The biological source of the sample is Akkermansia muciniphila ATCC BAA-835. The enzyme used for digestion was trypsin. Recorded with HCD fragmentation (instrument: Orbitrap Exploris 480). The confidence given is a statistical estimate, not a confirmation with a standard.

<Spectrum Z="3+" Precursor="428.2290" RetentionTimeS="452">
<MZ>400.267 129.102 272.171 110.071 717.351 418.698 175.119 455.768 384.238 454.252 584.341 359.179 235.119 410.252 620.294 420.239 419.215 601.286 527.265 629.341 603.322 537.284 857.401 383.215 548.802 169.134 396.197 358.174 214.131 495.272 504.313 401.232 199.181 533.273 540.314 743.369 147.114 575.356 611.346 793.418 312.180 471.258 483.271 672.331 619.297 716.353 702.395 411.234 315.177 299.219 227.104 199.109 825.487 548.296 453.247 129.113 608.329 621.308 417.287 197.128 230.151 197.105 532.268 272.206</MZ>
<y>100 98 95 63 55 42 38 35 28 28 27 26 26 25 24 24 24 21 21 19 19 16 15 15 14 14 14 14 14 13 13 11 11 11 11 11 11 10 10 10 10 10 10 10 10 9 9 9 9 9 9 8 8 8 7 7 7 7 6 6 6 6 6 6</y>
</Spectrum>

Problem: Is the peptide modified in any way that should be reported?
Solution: Yes, this peptide has oxidation on M8.

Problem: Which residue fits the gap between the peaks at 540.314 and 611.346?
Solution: The spacing comes out at 71.032. That corresponds to alanine (A), residue mass 71.037.

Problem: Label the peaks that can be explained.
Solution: 110.071 is immonium H, 129.113 is immonium R, 175.119 is y1+, 230.151 is b2+, 312.180 is y2+, 383.215 is y3+, 453.247 is int. PVNAA, 454.252 is y4+, 527.265 is y10++, 540.314 is b5+, 601.286 is y5+, 608.329 is y6-CH4SO+, 611.346 is b6+, 672.331 is y6+, 743.369 is y7+, 857.401 is y8+

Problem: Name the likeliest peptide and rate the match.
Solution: KTPVNAAM(ox)AAHR
Confidence: near certain

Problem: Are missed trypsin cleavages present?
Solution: missed=1; after K1.